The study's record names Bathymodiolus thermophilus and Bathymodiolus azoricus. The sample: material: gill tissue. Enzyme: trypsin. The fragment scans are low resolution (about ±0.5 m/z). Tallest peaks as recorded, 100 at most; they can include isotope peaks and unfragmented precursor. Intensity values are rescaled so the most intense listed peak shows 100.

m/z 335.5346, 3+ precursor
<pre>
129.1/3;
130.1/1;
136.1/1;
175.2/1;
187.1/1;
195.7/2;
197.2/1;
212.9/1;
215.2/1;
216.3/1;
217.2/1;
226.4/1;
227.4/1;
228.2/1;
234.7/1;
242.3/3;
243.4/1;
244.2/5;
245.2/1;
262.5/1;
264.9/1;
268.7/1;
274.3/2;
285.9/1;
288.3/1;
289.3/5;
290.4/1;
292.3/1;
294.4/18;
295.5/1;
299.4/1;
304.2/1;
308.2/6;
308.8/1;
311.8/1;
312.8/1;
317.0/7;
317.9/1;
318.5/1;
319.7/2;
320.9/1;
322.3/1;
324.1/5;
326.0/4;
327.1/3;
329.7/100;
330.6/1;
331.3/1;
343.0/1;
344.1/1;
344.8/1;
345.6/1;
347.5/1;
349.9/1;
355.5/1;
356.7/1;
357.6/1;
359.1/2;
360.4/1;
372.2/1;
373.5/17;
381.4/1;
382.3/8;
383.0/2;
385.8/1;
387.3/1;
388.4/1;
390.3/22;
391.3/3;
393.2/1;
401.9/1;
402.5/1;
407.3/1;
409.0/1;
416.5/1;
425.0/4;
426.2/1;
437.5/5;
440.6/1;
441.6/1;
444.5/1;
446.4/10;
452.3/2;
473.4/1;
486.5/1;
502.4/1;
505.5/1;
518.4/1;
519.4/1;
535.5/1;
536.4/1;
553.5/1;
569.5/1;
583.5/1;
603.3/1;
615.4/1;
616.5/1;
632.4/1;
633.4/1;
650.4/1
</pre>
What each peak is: y2 (289.3), y3 (390.3), y3++ (195.7), y5++ (326.0), y6++ (382.3), y7++ (446.4), b2 (242.3), b4 (452.3), b5++ (308.2), y6-H2O++ (373.5), parent-H2O+++ (329.7), y3 M+1 (391.3)
Candidate sequences:
#1 LKIPYTNR | 99%
PTMs: none | Molecular formula: C46H77N13O12 | Calculated mass: 1003.5815 Da | Error: +0.5 ppm | Matched intensity: 63% | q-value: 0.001 | Neutral mass: 1003.582 Da | Order taken from the database: N7-R8